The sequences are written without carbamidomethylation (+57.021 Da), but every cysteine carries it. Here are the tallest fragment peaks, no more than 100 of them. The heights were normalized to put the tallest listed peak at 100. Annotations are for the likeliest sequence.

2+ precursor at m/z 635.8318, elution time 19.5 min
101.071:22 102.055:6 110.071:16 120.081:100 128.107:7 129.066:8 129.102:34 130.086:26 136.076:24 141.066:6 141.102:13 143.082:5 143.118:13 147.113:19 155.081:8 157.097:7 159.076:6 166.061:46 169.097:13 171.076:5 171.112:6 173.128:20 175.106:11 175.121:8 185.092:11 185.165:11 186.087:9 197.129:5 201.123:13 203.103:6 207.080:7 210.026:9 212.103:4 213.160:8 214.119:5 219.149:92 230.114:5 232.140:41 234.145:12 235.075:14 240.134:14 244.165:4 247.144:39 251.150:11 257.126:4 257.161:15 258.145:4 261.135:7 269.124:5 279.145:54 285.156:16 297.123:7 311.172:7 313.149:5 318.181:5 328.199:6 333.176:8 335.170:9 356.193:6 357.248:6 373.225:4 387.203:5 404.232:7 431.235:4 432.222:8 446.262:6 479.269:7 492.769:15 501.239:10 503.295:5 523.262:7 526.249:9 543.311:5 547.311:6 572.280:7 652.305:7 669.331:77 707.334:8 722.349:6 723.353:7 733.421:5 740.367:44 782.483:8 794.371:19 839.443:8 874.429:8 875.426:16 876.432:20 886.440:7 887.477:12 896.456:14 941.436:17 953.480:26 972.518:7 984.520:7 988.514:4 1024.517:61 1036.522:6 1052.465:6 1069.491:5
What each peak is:
m/z 120.081: imm(F)
m/z 175.121: y1
m/z 186.087: int. AGG
m/z 214.119: int. GGV
m/z 219.149: a2
m/z 232.140: y2
m/z 240.134: int. APA
m/z 247.144: b2
m/z 285.156: int. VAGG
m/z 318.181: b3
m/z 335.170: y7(2+)
m/z 404.232: a5
m/z 432.222: b5
m/z 501.239: y5
m/z 572.280: y6
m/z 652.305: y7-17
m/z 669.331: y7
m/z 722.349: y8-18
m/z 740.367: y8
m/z 839.443: y9
m/z 896.456: y10
m/z 953.480: y11
m/z 1024.517: y12
Sequences that fit:
1. FVAGGVAPAGPDGR (99%)
Modified residues: none
Monoisotopic mass: 1269.6466 Da
Precursor error: +1.9 ppm
Intensity explained: 43%
From protein: Kelch repeat and BTB domain-containing protein 11 (KBTBD11, O94819)
Residues: 362-375
Stretches of unproven order: F1-V2, G10-D12

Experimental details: The sample was taken from Homo sapiens. Recorded for this sample: run type: fraction series; material: post-mortem brain tissue; clinical group: dementia; fraction: ERLIC fraction 06. Fragment ions were generated by HCD.